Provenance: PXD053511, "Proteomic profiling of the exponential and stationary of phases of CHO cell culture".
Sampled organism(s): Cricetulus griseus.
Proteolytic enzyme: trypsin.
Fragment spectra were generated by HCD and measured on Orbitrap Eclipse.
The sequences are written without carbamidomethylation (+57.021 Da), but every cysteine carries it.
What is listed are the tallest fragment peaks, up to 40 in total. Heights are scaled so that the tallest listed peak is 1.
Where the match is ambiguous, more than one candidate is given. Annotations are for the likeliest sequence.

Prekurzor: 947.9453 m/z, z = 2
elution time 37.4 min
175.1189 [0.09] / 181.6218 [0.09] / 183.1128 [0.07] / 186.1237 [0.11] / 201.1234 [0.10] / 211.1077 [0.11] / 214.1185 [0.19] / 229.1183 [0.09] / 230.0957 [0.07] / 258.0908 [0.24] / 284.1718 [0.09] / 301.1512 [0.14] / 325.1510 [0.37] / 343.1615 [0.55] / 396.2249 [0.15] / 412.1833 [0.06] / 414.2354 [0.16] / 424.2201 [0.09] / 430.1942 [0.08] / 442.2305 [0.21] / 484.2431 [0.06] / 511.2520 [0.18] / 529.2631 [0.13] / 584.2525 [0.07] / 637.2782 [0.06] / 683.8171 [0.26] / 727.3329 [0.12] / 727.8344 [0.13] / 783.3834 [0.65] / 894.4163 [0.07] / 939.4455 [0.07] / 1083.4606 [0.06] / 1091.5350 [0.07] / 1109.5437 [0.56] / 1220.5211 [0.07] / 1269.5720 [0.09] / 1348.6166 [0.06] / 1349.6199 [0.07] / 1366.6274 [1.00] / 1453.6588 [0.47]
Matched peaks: 186.1237 [internal VN-CO], 201.1234 [a2], 211.1077 [b2-H2O], 214.1185 [internal VN], 229.1183 [b2], 230.0957 [internal PC-CO], 258.0908 [internal PC], 284.1718 [y2], 301.1512 [internal NVS], 325.1510 [b3-H2O], 343.1615 [b3], 414.2354 [a4], 424.2201 [b4-H2O], 442.2305 [b4], 511.2520 [b5-H2O], 529.2631 [b5], 584.2525 [internal PCPTQ], 637.2782 [internal PCELH], 683.8171 [y11^2], 727.3329 [y12^2], 727.8344 [y12^2 iso1], 783.3834 [y6], 894.4163 [y7-NH3], 1091.5350 [y9-H2O], 1109.5437 [y9], 1269.5720 [y10], 1348.6166 [y11-H2O], 1349.6199 [y11-H2O iso1], 1366.6274 [y11], 1453.6588 [y12]
What it could be: {"EVNVSPCPTQPCELHK": "confident"}
Modifications: only the fixed ones | Calculated mass: 1893.8713 Da | Precursor error: +2.5 ppm | Species: Cricetulus griseus | Measured neutral mass: 1893.876 Da | Order not fixed by the main ion series: E1-V2, P8-Q10, P11-L14, H15-K16